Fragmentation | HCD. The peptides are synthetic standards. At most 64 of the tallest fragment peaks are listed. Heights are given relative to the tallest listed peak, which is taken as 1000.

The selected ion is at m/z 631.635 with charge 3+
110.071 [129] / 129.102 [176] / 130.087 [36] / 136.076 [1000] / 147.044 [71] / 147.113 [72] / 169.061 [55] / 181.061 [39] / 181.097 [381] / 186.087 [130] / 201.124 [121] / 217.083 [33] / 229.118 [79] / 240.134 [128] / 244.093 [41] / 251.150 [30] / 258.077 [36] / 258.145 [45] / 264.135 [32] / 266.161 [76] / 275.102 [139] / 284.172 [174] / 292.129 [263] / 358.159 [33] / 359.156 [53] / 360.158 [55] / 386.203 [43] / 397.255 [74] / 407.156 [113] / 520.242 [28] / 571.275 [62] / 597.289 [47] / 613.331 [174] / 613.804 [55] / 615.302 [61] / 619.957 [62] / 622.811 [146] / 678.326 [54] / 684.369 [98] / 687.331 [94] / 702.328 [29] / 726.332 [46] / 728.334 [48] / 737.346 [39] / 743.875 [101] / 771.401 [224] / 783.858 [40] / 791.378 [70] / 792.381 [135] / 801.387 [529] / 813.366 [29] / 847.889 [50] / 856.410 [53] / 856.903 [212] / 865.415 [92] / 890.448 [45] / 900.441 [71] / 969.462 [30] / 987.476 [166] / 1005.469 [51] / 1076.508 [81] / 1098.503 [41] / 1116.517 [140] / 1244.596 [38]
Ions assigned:
147.11 → y1 +K
284.17 → y2 +H
397.26 → y3 +L
613.33 → y5 +SE
684.37 → y6 +A
771.40 → y7 +S
386.20 → y7^2
900.44 → y8 +E
987.48 → y9 +S
1116.52 → y10 +E
622.81 → y11^2 +K
687.33 → y12^2 +E
743.88 → y13^2 +I
801.39 → y14^2 +D
865.42 → y15^2 +Q
292.13 → b2 +YQ
407.16 → b3 +D
520.24 → b4 +I
129.10 → y1-H2O
130.09 → y1-NH3
266.16 → y2-H2O
969.46 → y9-H2O
1098.50 → y10-H2O
613.80 → y11-H2O^2
678.33 → y12-H2O^2
792.38 → y14-H2O^2
856.41 → y15-H2O^2
856.90 → y15-NH3^2
275.10 → b2-NH3
264.14 → a2
201.12 → DI-CO internal
217.08 → ES internal
229.12 → DI internal
240.13 → EK-H2O internal
244.09 → QD internal
251.15 → LH internal
258.15 → EK internal
358.16 → DIE internal
110.07 → immonium H
136.08 → immonium Y
Match: YQDIEKESESASELHK - 99%
Modified residues: none
Molecular formula: C80H125N21O32
Calculated mass: 1891.8800 Da
Intensity explained: 77%
Order taken from the database: S12-E13